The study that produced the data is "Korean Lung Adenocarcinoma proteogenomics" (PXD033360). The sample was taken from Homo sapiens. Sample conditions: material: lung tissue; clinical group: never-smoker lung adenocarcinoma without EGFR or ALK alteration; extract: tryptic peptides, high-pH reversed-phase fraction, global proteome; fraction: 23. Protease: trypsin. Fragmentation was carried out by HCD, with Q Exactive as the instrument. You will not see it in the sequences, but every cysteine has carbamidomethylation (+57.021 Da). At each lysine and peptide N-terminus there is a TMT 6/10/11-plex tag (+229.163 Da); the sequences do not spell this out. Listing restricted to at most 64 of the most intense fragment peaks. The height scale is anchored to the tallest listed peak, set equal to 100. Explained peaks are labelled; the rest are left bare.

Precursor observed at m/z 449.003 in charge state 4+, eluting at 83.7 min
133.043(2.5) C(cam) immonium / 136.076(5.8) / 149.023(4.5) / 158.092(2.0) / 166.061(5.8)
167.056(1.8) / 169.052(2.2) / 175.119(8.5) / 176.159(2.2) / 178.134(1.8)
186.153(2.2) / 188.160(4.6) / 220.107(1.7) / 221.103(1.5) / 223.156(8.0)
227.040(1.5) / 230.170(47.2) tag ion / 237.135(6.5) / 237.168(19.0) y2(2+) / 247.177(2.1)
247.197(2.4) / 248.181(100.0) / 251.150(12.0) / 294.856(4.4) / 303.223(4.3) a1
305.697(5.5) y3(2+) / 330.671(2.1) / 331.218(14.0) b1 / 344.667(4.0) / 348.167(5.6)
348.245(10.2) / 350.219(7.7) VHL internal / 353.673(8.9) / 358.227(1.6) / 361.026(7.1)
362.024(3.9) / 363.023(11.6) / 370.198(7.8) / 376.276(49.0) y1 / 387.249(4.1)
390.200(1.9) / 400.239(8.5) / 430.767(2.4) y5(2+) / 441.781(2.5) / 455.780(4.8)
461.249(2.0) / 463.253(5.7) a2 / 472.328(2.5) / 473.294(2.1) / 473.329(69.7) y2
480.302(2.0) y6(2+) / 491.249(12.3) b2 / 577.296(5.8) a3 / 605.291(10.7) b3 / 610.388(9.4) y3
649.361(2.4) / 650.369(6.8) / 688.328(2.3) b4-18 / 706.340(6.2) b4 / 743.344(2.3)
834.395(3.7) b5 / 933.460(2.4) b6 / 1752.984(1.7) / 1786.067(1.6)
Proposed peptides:
  TCNTQVHLHPK	99%
Modified residues: only the fixed ones; Share of listed intensity explained: 50%; Bonds covered: 9 of 10; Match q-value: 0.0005; From protein: Ubiquitin carboxyl-terminal hydrolase CYLD (CYLD, Q9NQC7); Protein positions: 819-829